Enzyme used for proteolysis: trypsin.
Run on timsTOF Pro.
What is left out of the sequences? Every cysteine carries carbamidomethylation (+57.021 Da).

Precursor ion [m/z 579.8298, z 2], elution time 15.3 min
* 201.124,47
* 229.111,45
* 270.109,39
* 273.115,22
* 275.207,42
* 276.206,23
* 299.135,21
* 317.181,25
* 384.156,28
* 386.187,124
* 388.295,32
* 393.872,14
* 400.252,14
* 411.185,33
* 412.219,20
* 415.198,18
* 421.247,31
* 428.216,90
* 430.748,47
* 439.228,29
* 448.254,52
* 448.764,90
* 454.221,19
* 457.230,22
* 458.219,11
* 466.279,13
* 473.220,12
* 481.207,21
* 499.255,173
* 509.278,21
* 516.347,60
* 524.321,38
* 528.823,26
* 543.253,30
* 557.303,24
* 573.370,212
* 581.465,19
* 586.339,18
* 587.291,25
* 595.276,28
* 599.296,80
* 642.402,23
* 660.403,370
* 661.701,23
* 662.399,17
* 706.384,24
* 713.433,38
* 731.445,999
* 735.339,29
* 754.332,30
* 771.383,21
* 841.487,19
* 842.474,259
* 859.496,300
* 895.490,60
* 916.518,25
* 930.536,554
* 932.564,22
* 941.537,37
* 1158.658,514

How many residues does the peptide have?
12 residues long.

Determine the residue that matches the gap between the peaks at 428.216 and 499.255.
The peaks are 71.039 apart, matching alanine (A) with residue mass 71.037.

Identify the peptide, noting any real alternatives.
DLAQASGGAIKK
Confidence: 0.99

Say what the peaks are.
731.445 y8, 930.536 y10, 660.403 y7, 859.496 y9, 842.474 y9-NH3, 573.370 y6, 499.255 b5, 428.216 b4, 516.347 y5, 201.124 a2, 275.207 y2, 713.433 y8-H2O, 411.185 b4-NH3, 388.295 y3, 421.247 y9-H2O(2+), 754.332 b9-NH3, 642.402 y7-H2O, 841.487 y9-H2O